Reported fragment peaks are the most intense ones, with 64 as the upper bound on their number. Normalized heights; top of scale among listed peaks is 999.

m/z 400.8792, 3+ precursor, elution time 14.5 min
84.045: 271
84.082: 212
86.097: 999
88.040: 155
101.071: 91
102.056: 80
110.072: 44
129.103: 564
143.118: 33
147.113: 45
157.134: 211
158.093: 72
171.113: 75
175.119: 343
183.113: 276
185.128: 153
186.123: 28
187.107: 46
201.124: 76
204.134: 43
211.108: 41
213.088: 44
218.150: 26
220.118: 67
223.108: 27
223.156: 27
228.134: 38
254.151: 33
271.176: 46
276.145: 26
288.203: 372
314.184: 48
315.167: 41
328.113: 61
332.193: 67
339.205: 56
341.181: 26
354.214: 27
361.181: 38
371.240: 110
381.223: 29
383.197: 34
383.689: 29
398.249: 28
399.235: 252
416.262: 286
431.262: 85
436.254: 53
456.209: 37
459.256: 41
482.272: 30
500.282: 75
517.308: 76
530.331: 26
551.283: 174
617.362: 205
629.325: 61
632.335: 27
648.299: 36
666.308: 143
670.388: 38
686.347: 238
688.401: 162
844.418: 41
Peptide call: EVKPDDTQLR
Posterior probability: 99%
Chemical formula: C50H85N15O19; Monoisotopic mass: 1199.6146 Da; Mass error: +1.0 ppm; Cleavages seen: 6 of 9; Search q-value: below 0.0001; Source protein: Phospho-2-dehydro-3-deoxyheptonate aldolase (aroF, Q1CZH7); Residues: 75-84; Protein's organism: Myxococcus xanthus; Measured neutral mass: 1199.616 Da
Marked peaks: 175.119 -> y1, 288.203 -> y2, 416.262 -> y3, 517.308 -> y4, 632.335 -> y5, 844.418 -> y7, 158.093 -> y1-NH3, 271.176 -> y2-NH3, 398.249 -> y3-H2O, 399.235 -> y3-NH3, 500.282 -> y4-NH3, 211.108 -> b2-H2O, 339.205 -> b3-H2O, 436.254 -> b4-H2O, 551.283 -> b5-H2O, 276.145 -> b5-H2O++, 666.308 -> b6-H2O, 102.056 -> a1, 201.124 -> a2, 213.088 -> internal-PD, 328.113 -> internal-PDD, 341.181 -> internal-KPD, 456.209 -> internal-KPDD, 84.045 -> imm(E-H2O), 84.082 -> imm(K-NH3), 86.097 -> imm(L/I), 88.040 -> imm(D), 101.071 -> imm(Q)
Likely interfering peptide: IASVVQGK (2+), giving 147.113 -> y1, 185.128 -> b2, 204.134 -> y2, 332.193 -> y3, 431.262 -> y4, 530.331 -> y5, 617.362 -> y6, 688.401 -> y7

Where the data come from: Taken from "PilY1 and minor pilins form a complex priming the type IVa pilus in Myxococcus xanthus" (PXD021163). Species sampled: Myxococcus xanthus DK 1622. Conditions of this sample: strain: DK1622 derivative. The sample was digested using trypsin. Instrument | Q Exactive.